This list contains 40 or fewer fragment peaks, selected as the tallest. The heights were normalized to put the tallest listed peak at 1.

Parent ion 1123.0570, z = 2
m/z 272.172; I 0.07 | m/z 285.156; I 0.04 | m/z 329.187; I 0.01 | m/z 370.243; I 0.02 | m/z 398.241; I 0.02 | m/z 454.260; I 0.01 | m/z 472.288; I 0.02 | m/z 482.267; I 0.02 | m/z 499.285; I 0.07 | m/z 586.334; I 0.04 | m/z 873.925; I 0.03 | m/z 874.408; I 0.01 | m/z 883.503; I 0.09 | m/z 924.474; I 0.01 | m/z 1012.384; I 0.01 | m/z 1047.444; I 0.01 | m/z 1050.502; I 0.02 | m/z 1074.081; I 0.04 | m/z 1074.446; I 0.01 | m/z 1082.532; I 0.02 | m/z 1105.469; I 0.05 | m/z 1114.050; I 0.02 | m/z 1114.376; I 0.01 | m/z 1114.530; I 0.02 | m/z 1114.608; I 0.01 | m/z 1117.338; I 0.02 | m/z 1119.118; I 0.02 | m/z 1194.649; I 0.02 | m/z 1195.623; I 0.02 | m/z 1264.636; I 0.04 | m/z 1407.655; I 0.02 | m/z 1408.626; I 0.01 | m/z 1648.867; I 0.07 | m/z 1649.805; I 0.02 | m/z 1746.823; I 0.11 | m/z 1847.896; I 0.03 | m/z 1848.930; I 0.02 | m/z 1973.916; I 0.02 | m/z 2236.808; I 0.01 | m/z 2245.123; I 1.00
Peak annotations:
272.172: y2 +PR
472.288: y4 +SI
586.334: y5 +N
883.503: y8 +PSI
1050.502: y9 +S(ph)
1407.655: y12 +DEL
1649.805: y14 +LE
1746.823: y15 +P
873.925: y15 2+
1847.896: y16 +T
285.156: b3 +AVN
398.241: b4 +I
499.285: b5 +T
1082.532: b10
1195.623: b11 +L
1194.649: y11-H3PO4
1648.867: y15-H3PO4
482.267: b5-NH3
1264.636: b12-H3PO4
370.243: a4
1074.081: precursor-H3PO4 2+
1114.050: precursor-H2O 2+
1114.530: precursor-NH3 2+
2245.123: precursor
Putative peptide: AVNITPLEDELS(ph)PSINSIPR [very high]
Precursor mass error: -2.0 ppm | Share of listed intensity explained: 88% | Backbone bonds with an ion: 11 of 19 | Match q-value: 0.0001 | Order taken from the database: A1-N3, L7-E8, D9-E10, P13-I15, S17-I18, P19-R20

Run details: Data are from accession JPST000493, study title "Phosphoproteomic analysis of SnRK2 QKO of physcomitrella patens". Phosphopeptide analysis by LC-MS/MS on a TripleTOF 5600; identification with Mascot and label-free quantification with Skyline. Experimental condition: organism: Physcomitrella patens. The proteins underwent trypsin digestion. The mass spectrometer was TripleTOF 5600.